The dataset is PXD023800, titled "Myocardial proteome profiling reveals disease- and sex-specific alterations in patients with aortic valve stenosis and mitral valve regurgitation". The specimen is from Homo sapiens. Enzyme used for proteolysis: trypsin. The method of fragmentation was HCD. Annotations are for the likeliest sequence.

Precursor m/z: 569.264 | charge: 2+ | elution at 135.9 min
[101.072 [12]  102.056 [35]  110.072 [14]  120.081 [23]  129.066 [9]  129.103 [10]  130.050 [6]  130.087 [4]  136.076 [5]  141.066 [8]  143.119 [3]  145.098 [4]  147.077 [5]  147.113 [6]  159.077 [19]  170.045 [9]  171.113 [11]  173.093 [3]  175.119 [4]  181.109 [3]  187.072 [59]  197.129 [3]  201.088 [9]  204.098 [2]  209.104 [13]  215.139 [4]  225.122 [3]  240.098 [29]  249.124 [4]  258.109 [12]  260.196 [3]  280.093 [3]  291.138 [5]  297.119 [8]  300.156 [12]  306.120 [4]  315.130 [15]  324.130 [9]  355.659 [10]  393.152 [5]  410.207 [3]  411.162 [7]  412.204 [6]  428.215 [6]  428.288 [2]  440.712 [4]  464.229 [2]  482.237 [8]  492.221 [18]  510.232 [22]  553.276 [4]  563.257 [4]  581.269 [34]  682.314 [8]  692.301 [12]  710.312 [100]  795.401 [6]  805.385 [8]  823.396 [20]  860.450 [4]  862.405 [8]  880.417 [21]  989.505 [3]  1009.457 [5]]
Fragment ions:
* 147.113 = y_1
* 510.232 = y_4
* 880.417 = y_7
* 440.712 = y_7²⁺
* 1009.457 = y_8
* 258.109 = b_2
* 129.103 = y_1-H2O
* 130.087 = y_1-NH3
* 492.221 = y_4-H2O
* 862.405 = y_7-H2O
* 240.098 = b_2-H2O
* 482.237 = b_4-NH3
* 101.072 = a_1
* 102.056 = imm E
Proposed peptide: QELQEM[Oxidation]SEK, 0.70; alternatively QEETTLC[Carbamidomethyl]EK, 0.15
The evidence is split between these peptides.
Neutral mass: 1136.513 Da